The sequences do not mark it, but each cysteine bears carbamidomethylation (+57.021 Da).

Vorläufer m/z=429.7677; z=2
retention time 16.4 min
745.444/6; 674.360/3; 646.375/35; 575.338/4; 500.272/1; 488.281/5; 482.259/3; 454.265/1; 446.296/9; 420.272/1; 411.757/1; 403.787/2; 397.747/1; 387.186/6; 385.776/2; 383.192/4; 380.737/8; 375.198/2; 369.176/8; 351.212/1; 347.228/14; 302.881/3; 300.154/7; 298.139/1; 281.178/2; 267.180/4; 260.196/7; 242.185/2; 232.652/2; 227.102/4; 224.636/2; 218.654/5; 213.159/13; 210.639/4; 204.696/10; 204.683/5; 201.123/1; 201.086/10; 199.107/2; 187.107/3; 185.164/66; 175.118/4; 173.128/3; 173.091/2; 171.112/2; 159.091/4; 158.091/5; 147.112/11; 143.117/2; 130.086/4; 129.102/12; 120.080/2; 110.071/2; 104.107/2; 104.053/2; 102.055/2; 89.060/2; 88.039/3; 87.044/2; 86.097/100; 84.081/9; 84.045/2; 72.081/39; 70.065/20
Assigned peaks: 72.081 is imm V, 84.045 is imm E-H2O, 84.081 is imm K-NH3, 86.097 is imm L/I, 102.055 is imm E, 129.102 is y1-H2O, 130.086 is y1-NH3, 143.117 is int VA-CO, 147.112 is y1, 171.112 is int VA, 173.091 is int AE-CO, 173.128 is int SL-CO, 185.164 is a2, 187.107 is int VS, 201.086 is int AE, 201.123 is int SL, 213.159 is b2, 242.185 is y2-H2O, 260.196 is y2, 300.154 is int VAE, 347.228 is y3, 387.186 is int AEVS, 446.296 is y4, 575.338 is y5, 646.375 is y6, 745.444 is y7
Peptide call: LVAEVSLK - very high
PTMs: none | Precursor error: -1.6 ppm | From protein: Protein-glutamine gamma-glutamyltransferase 2 (Tgm2, P21981) | Location: 602-609 | Taxon: Mus musculus

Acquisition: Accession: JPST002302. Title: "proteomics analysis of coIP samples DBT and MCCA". The biological material was derived from Mus musculus. Recorded for this sample: treatment: anti-DBT antibody pull-down. The proteins underwent trypsin digestion. Mass spectrometer Q Exactive, fragmentation HCD.